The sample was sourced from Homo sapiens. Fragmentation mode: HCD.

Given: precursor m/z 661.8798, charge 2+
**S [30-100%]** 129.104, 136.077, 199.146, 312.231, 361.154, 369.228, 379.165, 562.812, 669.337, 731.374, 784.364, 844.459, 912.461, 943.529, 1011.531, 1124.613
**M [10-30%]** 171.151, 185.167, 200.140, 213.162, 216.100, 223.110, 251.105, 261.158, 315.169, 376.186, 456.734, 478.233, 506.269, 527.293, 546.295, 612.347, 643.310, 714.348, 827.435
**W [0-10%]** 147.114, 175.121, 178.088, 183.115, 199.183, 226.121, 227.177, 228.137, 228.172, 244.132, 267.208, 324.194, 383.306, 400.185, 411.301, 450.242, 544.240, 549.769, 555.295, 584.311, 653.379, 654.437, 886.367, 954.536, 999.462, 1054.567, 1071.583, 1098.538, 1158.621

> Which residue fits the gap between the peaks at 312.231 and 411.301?
The separation is 99.070, consistent with valine (V) at residue mass 99.068.

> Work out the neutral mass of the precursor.
Subtract 1.00728 from the m/z and multiply the result by 2: 1321.745 Da.

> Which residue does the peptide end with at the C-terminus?
R = arginine.

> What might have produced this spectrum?
VVLVKDNGEPPR [firm]

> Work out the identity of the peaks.
171.151	a2
175.121	y1
185.167	int(VL-CO)
199.146	b2
213.162	int(VL)
228.172	int(VK)
244.132	int(KD)
312.231	b3
369.228	y3
383.306	a4
411.301	b4
456.734	y8(2+)
506.269	y9(2+)
555.295	y5
562.812	y10(2+)
612.347	y11(2+)
669.337	y6
784.364	y7
912.461	y8
954.536	b9
1011.531	y9
1124.613	y10